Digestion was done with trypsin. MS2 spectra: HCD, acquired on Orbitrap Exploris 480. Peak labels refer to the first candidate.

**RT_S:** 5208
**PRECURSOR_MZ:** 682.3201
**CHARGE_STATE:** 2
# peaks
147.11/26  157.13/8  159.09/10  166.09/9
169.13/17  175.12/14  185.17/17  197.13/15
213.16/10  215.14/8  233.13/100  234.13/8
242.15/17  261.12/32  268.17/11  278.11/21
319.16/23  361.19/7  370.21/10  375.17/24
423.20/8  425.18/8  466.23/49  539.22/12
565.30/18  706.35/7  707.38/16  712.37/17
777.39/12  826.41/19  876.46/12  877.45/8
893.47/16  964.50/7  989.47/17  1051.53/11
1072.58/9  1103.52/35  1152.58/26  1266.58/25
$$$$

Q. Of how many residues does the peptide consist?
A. The peptide is 11 residues long.

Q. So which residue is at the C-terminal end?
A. Lysine [K].

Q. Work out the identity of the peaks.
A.
mz,ion
147.11,y1
319.16,y3
466.23,y4
565.30,y5
712.37,y6
826.41,y7
989.47,y8
1103.52,y9
1266.58,y10
261.12,b2
375.17,b3
233.13,a2
278.11,internal-YN
361.19,internal-NFV
425.18,internal-YNF
539.22,internal-NYNF

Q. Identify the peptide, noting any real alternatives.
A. PYNYNFVFGDK 0.99
Apparently also in the isolation window: LVTSAWYQLGAR [z=2] - y1 175.12, b2 213.16, y6 707.38, y7 893.47, y8 964.50, y9 1051.53, y10 1152.58